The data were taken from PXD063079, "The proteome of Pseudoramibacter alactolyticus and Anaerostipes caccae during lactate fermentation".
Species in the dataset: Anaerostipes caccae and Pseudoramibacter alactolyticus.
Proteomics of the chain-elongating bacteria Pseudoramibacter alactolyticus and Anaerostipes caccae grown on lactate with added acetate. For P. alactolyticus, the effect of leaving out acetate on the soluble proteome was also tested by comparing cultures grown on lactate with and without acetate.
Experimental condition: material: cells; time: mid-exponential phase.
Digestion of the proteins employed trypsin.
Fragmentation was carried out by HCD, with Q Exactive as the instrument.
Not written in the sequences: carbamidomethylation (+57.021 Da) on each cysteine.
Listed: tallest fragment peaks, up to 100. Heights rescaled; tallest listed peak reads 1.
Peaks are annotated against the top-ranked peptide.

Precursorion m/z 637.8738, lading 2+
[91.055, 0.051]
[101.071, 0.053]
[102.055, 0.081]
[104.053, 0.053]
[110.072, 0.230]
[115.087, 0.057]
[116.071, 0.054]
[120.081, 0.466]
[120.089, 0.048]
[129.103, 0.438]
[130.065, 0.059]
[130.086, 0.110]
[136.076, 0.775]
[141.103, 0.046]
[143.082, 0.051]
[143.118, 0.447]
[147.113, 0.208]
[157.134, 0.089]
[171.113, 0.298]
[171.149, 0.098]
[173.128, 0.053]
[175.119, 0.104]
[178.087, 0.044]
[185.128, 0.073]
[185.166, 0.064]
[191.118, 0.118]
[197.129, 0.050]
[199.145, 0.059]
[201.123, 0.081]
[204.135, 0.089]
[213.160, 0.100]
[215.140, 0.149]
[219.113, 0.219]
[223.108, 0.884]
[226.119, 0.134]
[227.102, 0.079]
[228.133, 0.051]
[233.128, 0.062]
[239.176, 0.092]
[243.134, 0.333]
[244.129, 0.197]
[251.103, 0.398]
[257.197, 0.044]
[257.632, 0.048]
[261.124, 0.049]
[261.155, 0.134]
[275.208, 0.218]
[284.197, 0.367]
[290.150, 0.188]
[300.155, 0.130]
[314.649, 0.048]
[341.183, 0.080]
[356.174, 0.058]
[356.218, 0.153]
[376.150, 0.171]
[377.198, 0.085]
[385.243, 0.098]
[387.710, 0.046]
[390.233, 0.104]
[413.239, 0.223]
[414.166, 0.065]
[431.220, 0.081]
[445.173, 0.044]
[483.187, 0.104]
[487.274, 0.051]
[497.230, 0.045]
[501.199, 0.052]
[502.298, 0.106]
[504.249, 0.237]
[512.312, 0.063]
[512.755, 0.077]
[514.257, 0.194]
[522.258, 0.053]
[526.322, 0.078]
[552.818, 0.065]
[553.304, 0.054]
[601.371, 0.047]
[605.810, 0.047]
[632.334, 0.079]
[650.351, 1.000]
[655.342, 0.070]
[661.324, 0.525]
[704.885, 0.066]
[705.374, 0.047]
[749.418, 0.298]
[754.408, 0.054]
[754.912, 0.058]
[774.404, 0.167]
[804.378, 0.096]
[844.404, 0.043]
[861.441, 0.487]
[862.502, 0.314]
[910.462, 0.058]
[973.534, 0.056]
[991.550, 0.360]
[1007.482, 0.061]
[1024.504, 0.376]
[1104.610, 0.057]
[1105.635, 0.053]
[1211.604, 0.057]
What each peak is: 147.11 -> y1 +K, 275.21 -> y2 +K, 390.23 -> y3 +D, 553.30 -> y4 +Y, 650.35 -> y5 +P, 749.42 -> y6 +V, 862.50 -> y7 +L, 991.55 -> y8 +E, 552.82 -> y9²⁺ +I, 171.11 -> b2 +GL, 284.20 -> b3 +I, 413.24 -> b4 +E, 526.32 -> b5 +L, 129.10 -> y1-H2O, 130.09 -> y1-NH3, 257.20 -> y2-H2O, 632.33 -> y5-H2O, 973.53 -> y8-H2O, 487.27 -> y8-H2O²⁺, 143.12 -> a2, 385.24 -> a4, 356.22 -> int(LIE), 376.15 -> int(PYD), 102.06 -> immonium E, 136.08 -> immonium Y
Likeliest peptide: GLIELVPYDKK
Assignment confidence: very high, 99%
Modifications: none
Molecular formula: C60H99N13O17
Monoisotopic mass: 1273.7282 Da
Explained intensity: 40%
Backbone bonds with an ion: 9 of 10
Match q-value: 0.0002
Source protein: Ion-translocating oxidoreductase complex subunit B (rnfB, B0MDM6)
Taxon: Anaerostipes caccae
Order taken from the database: G1-L2